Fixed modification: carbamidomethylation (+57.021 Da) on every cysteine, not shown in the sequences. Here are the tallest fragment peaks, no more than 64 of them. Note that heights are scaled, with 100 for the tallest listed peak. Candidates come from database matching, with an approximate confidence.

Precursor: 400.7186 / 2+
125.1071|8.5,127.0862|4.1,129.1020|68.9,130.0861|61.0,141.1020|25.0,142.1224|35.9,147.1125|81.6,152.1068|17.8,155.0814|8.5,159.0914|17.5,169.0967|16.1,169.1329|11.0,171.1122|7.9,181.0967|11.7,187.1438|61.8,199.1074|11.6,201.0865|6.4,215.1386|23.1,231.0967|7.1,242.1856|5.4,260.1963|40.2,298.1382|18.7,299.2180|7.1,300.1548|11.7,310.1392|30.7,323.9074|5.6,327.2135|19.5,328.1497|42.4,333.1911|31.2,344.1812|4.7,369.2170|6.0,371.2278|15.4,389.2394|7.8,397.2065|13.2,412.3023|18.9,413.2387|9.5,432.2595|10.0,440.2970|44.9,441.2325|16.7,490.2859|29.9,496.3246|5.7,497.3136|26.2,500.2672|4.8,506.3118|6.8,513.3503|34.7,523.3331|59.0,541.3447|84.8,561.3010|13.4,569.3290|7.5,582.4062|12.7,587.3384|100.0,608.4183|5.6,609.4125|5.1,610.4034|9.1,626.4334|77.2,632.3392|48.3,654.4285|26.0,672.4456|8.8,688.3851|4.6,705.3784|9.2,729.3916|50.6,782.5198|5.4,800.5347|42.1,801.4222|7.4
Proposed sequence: APAEVWK [confident, 99%]
Formula: C38H57N9O10 | Monoisotopic mass: 799.4228 Da | Precursor error: -0.2 ppm | Bond coverage: 6 of 6 | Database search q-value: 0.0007 | Measured neutral mass: 799.423 Da
Labelled peaks:
ion	m/z
y1	147.1125
y2	333.1911
y3	432.2595
y4	561.3010
y5	632.3392
y6	729.3916
b2	169.0967
y1-18	129.1020
y1-17	130.0861
a2	141.1020
internal PAE	298.1382
internal AEV	300.1548
internal PAEV	397.2065
immonium W	159.0914

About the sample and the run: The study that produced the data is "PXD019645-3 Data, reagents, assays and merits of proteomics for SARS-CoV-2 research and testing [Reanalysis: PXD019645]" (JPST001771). Sample details: material: cells. Digest: trypsin. Instrument = Orbitrap Fusion Lumos.